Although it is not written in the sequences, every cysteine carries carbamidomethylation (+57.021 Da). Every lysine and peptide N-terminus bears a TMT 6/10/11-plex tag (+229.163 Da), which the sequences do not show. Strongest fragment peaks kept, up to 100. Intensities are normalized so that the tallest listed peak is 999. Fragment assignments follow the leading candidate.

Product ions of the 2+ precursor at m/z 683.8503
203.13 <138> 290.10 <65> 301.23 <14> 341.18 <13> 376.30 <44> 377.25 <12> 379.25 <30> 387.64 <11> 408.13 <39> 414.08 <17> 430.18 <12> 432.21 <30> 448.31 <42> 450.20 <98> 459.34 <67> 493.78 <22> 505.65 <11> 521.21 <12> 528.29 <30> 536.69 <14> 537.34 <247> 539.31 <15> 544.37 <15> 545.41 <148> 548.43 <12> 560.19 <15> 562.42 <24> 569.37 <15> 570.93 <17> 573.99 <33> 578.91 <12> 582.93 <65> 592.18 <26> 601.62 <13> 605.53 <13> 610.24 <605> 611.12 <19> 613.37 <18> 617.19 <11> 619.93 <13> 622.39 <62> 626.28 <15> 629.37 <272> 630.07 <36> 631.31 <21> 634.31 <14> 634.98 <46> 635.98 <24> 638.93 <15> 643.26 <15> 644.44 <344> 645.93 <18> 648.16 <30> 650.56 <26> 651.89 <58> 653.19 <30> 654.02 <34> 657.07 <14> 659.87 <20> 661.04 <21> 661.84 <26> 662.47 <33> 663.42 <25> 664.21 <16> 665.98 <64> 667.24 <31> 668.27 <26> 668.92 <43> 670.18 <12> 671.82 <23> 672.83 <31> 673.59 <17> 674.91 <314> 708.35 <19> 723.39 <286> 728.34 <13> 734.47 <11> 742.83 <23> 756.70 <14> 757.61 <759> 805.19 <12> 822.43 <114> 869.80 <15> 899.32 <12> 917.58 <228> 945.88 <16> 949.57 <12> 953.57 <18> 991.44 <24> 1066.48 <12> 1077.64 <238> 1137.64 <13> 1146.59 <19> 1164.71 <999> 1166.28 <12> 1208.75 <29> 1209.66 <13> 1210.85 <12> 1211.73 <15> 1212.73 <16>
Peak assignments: y2 at 203.13 | y3 at 290.10 | y4 at 450.20 | y5 at 610.24 | y6 at 723.39 | y7 at 822.43 | b3 at 545.41 | b4 at 644.44 | b5 at 757.61 | b6 at 917.58 | b7 at 1077.64 | b8 at 1164.71 | y5-18 at 592.18 | parent-18(2+) at 674.91 | y5+i at 611.12
ID: TTIVICCSPS (prob. 0.99)
Molecular formula: C54[13C]4H100N13[15N]O19S2; Matched intensity: 65%; Bonds covered: 6 of 9; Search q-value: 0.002; Termini: one end was not made by the enzyme; Residues the ladder does not order: T1-I3, P9-S10

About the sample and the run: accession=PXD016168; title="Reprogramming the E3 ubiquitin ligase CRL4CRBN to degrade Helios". The biological material was derived from Homo sapiens. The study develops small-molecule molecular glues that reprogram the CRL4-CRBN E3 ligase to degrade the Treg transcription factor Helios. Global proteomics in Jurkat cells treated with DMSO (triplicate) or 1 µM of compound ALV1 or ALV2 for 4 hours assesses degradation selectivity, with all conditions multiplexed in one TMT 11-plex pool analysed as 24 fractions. Cleaved with trypsin. The instrument in this experiment was Orbitrap Fusion Lumos; ions were fragmented by CID. Low-resolution MS/MS; allow 0.5 m/z on fragment masses.